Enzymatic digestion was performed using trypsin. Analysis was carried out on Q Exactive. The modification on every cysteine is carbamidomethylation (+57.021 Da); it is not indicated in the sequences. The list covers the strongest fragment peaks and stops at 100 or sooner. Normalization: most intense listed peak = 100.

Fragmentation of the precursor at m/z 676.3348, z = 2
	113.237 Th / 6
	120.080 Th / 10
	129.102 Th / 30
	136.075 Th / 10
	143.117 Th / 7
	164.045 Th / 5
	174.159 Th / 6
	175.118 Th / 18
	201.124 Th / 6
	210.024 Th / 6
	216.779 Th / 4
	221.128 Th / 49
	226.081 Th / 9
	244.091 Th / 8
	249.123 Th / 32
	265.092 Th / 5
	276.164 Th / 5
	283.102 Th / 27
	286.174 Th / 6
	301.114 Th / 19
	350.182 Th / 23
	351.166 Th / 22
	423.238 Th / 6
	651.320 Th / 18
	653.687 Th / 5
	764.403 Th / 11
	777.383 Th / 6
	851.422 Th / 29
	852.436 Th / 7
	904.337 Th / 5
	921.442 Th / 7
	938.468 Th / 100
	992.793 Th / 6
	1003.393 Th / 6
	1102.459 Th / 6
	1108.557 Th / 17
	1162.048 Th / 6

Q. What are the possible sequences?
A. ENGISSLNNFTR [high]

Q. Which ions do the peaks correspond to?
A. 175.118 (y1); 276.164 (y2); 423.238 (y3); 651.320 (y5); 764.403 (y6); 851.422 (y7); 938.468 (y8); 1108.557 (y10); 244.091 (b2); 301.114 (b3); 921.442 (y8-NH3); 226.081 (b2-H2O); 283.102 (b3-H2O); 201.124 (internal IS); 221.128 (internal FT-CO); 249.123 (internal FT); 120.080 (Imm-F)

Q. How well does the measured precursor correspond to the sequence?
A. By calculation the m/z is 676.3337, which means an error of +1.7 ppm.

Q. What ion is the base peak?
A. The peak at m/z 938.468 belongs to y8, i.e. the last 8 residues (SSLNNFTR), charge 1+.

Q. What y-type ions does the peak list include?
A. y1, y2, y3, y5, y6, y7, y8 and y10.